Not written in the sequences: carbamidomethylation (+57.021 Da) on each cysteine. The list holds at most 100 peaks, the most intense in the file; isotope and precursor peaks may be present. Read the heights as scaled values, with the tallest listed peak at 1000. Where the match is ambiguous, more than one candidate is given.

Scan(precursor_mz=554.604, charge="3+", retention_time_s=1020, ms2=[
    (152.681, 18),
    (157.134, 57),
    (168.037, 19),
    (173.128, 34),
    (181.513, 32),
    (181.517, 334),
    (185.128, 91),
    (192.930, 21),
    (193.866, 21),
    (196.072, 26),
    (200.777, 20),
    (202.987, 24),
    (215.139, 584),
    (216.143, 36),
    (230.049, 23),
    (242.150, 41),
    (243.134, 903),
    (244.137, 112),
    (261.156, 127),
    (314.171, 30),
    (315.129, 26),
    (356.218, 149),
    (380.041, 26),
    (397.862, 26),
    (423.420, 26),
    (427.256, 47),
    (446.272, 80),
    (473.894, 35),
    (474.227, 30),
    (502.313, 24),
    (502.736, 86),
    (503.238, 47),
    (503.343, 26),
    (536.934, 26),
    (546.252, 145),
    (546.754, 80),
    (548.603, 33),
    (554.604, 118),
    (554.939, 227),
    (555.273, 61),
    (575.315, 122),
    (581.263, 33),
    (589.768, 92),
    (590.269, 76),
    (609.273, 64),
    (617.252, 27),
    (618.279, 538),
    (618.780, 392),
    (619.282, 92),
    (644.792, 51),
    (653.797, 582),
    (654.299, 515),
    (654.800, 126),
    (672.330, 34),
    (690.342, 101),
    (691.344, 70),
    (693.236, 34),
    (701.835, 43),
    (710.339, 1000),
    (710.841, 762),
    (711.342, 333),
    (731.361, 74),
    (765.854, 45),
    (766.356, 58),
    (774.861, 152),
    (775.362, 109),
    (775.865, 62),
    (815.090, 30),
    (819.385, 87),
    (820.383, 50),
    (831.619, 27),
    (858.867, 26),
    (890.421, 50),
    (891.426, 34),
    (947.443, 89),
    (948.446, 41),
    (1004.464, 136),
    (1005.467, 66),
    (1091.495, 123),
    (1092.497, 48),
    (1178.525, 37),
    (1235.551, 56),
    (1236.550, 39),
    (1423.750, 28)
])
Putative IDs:
#1 LELAGSSGGAEDEGKGGK [high, 99%]
Chemical formula: C67H112N20O29
Calculated mass: 1660.7904 Da
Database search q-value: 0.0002
Species: Chlamydomonas reinhardtii
Precursor neutral mass: 1660.790 Da
Residues the ladder does not order: G14-K15, G16-K18
Peak annotations: y16++ 710.339; b2 243.134; y16++ isotope 710.841; a2 215.139; y15++ 653.797; y14++ 618.279; y15++ isotope 654.299; y14++ isotope 618.780; y16++ 2nd isotope 711.342; parent+++ isotope 554.939; y17++ 774.861; b3 356.218; y12++ 546.252; y11 1004.464; y3 261.156; y15++ 2nd isotope 654.800; y12 1091.495; y6 575.315; parent+++ 554.604; b2 isotope 244.137; y17++ isotope 775.362; y7 690.342; y14++ 2nd isotope 619.282; y13++ 589.768; internal LA 185.128; y10 947.443; y8 819.385; y11++ 502.736; y5 446.272; y12++ isotope 546.754; y13++ isotope 590.269; y7 isotope 691.344; y11 isotope 1005.467; y14-H2O++ 609.273; y17++ 2nd isotope 775.865; parent+++ 2nd isotope 555.273; y17-H2O++ isotope 766.356; internal LA-CO 157.134; y14 1235.551; y15-H2O++ 644.792; y9 890.421; y8 isotope 820.383; y12 isotope 1092.497; b4 427.256; y11++ isotope 503.238; y17-H2O++ 765.854; internal LAG 242.150; y10 isotope 948.446; y14 isotope 1236.550; y13 1178.525; a2 isotope 216.143; y16+++ 473.894; y9 isotope 891.426; y7-H2O 672.330; parent-H2O+++ 548.603; y16+++ isotope 474.227; internal ELA 314.171; internal GGAE 315.129

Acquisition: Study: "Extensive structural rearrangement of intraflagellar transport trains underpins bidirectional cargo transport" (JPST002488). Source organism: Chlamydomonas reinhardtii. Sample details: strain: CC-4422 (dhc1b-3, mt+); genotype: dhc1b-3 temperature-sensitive dynein-2 heavy chain mutant; material: cilia; treatment: 34 °C for 10 hours, in situ DSSO cross-linking; medium: Tris-acetate-phosphate (TAP); extract: DSSO cross-linked peptides, size exclusion chromatography fraction; fraction: SEC C4. The proteins had been digested by trypsin. For these measurements the instrument was Orbitrap Eclipse.